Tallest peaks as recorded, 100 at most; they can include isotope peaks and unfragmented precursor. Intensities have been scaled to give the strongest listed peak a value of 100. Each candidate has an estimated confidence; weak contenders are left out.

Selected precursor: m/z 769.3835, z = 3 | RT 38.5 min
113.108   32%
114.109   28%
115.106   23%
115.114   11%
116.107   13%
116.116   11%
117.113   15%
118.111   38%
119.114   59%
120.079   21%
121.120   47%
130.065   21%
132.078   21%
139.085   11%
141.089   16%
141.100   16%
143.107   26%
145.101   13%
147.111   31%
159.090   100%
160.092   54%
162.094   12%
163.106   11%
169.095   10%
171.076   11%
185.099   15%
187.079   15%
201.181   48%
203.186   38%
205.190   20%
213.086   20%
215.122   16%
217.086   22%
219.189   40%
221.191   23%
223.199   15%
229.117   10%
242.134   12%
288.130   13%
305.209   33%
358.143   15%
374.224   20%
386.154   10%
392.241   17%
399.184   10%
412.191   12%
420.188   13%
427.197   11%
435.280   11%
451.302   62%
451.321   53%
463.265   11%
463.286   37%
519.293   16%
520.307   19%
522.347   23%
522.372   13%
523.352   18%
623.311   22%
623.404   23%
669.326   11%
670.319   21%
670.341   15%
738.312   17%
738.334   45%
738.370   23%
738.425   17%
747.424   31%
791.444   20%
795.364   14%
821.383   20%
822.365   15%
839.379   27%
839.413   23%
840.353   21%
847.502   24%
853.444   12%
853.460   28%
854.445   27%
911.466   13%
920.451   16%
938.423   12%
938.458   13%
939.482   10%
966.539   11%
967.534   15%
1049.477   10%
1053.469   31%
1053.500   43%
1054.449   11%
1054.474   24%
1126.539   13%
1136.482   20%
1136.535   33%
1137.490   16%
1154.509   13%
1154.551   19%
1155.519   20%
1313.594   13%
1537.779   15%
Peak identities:
ion	m/z
reporter	113.108
reporter	114.109
reporter	115.106
reporter	115.114
reporter	116.107
reporter	116.116
reporter	117.113
reporter	118.111
reporter	119.114
reporter	121.120
immonium W	159.090
b(1)	392.241
a(2)	435.280
y(1)	451.321
b(2)	463.286
y(2)	522.347
b(3)	623.311
y(3)	623.404
b(4)	738.334
y(4)	738.425
b(5)-H2O	821.383
b(5)	839.379
y(5)	853.460
b(6)-H2O	920.451
b(6)	938.458
y(6)	966.539
b(7)	1053.469
b(7) iso1	1054.474
a(8)	1126.539
b(8)-H2O	1136.535
b(8)	1154.551
First choice: (itraq8)-SAC(cam)DTVDTWLDDTAK(itraq8) (confidence 99%)
Precursor error: -3.1 ppm
Explained intensity: 39%

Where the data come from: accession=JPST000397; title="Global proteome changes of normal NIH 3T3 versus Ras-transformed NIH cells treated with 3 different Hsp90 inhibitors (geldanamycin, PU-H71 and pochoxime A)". Species sampled: Mus musculus. Experimental condition: material: cultured fibroblast cells; time: 24 h treatment; medium: DMEM with 10% fetal bovine serum; mixed in run: normal NIH-3T3 and Ras-transformed NIH-3T3 cells treated with vehicle (DMSO), geldanamycin, PU-H71 or pochoxime A. Proteins were proteolysed with trypsin. Measurements were performed with TripleTOF 5600 as the instrument.